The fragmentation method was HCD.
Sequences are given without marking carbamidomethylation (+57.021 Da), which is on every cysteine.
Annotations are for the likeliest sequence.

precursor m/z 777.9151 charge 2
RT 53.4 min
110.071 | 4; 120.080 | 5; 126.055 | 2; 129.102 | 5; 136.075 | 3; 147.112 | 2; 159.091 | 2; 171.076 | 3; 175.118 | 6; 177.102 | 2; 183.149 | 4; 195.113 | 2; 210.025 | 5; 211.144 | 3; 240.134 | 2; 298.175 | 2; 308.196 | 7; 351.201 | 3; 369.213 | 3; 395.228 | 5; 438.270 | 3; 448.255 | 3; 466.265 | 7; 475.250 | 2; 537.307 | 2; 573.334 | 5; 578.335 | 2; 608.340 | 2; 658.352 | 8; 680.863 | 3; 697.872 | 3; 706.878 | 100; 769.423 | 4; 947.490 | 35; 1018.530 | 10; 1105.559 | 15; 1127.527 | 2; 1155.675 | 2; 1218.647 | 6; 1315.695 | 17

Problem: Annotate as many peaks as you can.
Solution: y1 +R = 175.12; y5 = 573.33; y8 +PNY = 947.49; y9 +A = 1018.53; y10 +S = 1105.56; y11 +L = 1218.65; y12 +P = 1315.70; y12(2+) = 658.35; y13(2+) +P = 706.88; b3 +AAP = 240.13; b6 +PLS = 537.31; b7 +A = 608.34; y13-H2O(2+) = 697.87; internal-PL-CO = 183.15; internal-PP = 195.11; internal-PL = 211.14; internal-PLS = 298.18; internal-PPL = 308.20; internal-PLSA = 369.21; internal-PPLS = 395.23; internal-PPLSA = 466.27; internal-YPTI = 475.25; immonium Y = 136.08

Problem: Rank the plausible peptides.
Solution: AAPPLSAPNYPTISR - 99%

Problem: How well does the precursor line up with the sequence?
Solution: The theoretical m/z is 777.9174, which gives an error of -2.9 ppm.

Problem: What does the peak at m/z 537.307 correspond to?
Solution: The m/z 537.307 peak is b6, meaning the first 6 residues (AAPPLS), charge 1+.

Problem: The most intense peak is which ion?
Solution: The peak at m/z 706.878 is the ion y13(2+), which here means the last 13 residues (PPLSAPNYPTISR), charge 2+.

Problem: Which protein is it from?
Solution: Fibulin-5 (FBLN5, Q9UBX5), residues 95 to 109.